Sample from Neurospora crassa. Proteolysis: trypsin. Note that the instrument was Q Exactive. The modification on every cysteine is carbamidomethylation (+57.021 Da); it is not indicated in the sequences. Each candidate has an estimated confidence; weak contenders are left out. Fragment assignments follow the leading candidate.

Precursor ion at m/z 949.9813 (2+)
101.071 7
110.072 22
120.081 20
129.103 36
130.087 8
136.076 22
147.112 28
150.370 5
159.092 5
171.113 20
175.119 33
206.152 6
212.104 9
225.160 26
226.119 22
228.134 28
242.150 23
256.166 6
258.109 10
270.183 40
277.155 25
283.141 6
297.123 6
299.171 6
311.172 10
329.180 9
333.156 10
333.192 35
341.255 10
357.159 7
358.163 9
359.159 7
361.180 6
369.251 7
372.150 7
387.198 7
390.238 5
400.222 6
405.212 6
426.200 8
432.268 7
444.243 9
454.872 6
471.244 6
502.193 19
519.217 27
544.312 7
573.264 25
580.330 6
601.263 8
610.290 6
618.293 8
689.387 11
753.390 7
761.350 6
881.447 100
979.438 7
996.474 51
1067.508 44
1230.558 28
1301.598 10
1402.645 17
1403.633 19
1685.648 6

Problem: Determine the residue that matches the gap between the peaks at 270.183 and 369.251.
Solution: The step is 99.068; valine (V) has residue mass 99.068 and matches it.

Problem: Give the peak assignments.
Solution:
ion	m/z
imm. Q	101.071
imm. Y	136.076
b2	171.113
y1	175.119
internal GVV	256.166
b3	270.183
internal VQT-18	311.172
internal VQT	329.180
a4	341.255
b4	369.251
internal VQTA	400.222
y6	753.390
y8	881.447
y9-17	979.438
y9	996.474
y10	1067.508
y11	1230.558
y12	1301.598
y13	1402.645

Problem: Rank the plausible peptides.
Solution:
1) IGVVQTAYAN(deam)GASTNYIR (very high, 99%)

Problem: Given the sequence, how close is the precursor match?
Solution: Compared with the calculated m/z (949.9840), the error amounts to -2.8 ppm.

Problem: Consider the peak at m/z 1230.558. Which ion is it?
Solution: The peak at m/z 1230.558 comes from y11, that is, the last 11 residues (YANGASTNYIR), charge 1+.

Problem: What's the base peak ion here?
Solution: The ion y8 accounts for m/z 881.447: the last 8 residues (GASTNYIR), charge 1+.

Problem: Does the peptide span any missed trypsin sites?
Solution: No, none.